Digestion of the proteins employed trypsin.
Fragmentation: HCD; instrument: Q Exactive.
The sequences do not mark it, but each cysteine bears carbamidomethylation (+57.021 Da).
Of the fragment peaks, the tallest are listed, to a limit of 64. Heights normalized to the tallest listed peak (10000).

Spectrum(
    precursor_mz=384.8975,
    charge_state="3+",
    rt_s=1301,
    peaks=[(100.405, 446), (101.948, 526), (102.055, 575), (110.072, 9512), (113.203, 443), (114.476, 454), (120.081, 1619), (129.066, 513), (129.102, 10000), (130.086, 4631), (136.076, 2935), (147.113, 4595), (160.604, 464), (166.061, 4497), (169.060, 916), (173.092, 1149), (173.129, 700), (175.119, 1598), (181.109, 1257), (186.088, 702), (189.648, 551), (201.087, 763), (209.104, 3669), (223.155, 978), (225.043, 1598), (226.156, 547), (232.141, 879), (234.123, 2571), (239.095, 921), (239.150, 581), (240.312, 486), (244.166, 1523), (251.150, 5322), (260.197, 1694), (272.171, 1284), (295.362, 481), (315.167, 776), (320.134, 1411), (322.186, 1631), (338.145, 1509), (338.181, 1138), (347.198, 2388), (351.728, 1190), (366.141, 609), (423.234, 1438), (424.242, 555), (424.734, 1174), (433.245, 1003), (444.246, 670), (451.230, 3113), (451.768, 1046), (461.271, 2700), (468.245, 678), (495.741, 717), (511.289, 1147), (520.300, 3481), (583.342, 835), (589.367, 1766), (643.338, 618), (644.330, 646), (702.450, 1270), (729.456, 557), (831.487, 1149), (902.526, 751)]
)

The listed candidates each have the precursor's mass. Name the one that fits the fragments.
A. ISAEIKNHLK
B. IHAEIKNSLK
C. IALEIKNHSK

B, peptide IHAEIKNSLK.

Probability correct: 99%
Marked peaks:
102.055,E immonium
110.072,H immonium
129.102,y1-H2O
130.086,y1-NH3
147.113,y1
173.092,internal AE-CO
181.109,internal HA-CO
201.087,internal AE
209.104,internal HA
223.155,a2
251.150,b2
260.197,y2
315.167,internal NSL
320.134,internal HAE-H2O
322.186,b3
338.145,internal HAE
347.198,y9^3
351.728,y6^2
423.234,a4
444.246,y4-NH3
451.230,b4
451.768,y8^2
461.271,y4
511.289,y9-H2O^2
520.300,y9^2
589.367,y5
702.450,y6
831.487,y7
902.526,y8